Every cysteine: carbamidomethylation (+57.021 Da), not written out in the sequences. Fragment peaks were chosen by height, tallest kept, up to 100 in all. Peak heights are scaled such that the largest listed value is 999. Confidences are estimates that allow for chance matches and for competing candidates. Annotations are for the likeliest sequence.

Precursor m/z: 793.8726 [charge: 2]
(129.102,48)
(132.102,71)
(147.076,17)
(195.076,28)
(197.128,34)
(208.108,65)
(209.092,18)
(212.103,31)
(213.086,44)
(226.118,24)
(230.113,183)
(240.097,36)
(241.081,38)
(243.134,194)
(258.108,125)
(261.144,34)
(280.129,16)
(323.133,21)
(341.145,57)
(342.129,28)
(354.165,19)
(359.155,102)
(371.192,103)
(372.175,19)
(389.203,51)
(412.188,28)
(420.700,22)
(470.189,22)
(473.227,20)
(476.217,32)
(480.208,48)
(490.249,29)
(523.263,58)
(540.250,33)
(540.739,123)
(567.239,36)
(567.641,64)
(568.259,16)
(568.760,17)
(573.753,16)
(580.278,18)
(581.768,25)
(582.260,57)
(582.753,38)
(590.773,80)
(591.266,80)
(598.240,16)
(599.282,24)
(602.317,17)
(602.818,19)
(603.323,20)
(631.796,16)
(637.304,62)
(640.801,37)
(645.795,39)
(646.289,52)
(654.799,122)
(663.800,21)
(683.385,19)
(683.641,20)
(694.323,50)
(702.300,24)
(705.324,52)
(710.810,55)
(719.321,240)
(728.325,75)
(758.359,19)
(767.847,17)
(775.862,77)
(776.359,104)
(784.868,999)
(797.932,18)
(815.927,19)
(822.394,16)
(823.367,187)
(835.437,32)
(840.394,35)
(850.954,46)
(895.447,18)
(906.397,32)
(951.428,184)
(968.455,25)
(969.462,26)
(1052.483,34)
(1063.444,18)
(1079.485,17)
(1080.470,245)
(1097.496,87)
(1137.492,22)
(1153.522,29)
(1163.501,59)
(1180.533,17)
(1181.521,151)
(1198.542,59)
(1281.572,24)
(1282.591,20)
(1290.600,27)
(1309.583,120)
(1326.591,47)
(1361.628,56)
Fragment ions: 132.102 (y1+), 208.108 (b2-H2O+), 209.092 (b2-NH3+), 212.103 (int TQ-H2O), 226.118 (b2+), 230.113 (int TQ), 240.097 (int EQ-H2O), 243.134 (y2-H2O+), 258.108 (int EQ), 261.144 (y2+), 280.129 (b3-NH3+), 341.145 (int QET-H2O), 359.155 (int QET), 371.192 (y3-H2O+), 372.175 (y3-NH3+), 389.203 (y3+), 412.188 (b9-NH3++), 420.700 (b9++), 473.227 (y4-NH3+), 476.217 (b10-NH3++), 490.249 (y4+), 523.263 (b5-NH3+), 540.250 (b11-H2O++), 540.739 (b11-NH3++), 580.278 (b6-NH3+), 590.773 (b12-H2O++), 591.266 (b12-NH3++), 637.304 (b7-NH3+), 645.795 (y12++), 654.799 (b13-H2O++), 663.800 (b13++), 694.323 (b8-NH3+), 719.321 (b14-H2O++), 728.325 (b14++), 784.868 (precursor-H2O++), 823.367 (b9-NH3+), 840.394 (b9+), 951.428 (b10-NH3+), 968.455 (b10+), 969.462 (b10+ 13C), 1079.485 (b11-H2O+), 1080.470 (b11-NH3+), 1097.496 (b11+), 1180.533 (b12-H2O+), 1181.521 (b12-NH3+), 1198.542 (b12+), 1290.600 (y12+), 1309.583 (b13-NH3+), 1326.591 (b13+), 1361.628 (y13+)
Rank 1: QPASRGGGEQETQEL
Match probability: 99%
Mods: none | Chemical formula: C63H103N21O27 | Theoretical neutral mass: 1585.7332 Da | Intensity explained: 74% | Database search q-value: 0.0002 | Protein: Transcriptional regulator protein Pur-beta (PURB, Q96QR8) | Position in protein: 20-34 | Protein's organism: Homo sapiens | Order not fixed by the main ion series: Q1-P2, S4-E9

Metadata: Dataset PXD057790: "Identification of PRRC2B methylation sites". The specimen is from Homo sapiens. Sample details: strain: HEK 293T; extract: chymotrypsin digest. The sample was digested using chymotrypsin. Mass spectrometer: Q Exactive. Fragmentation method: HCD.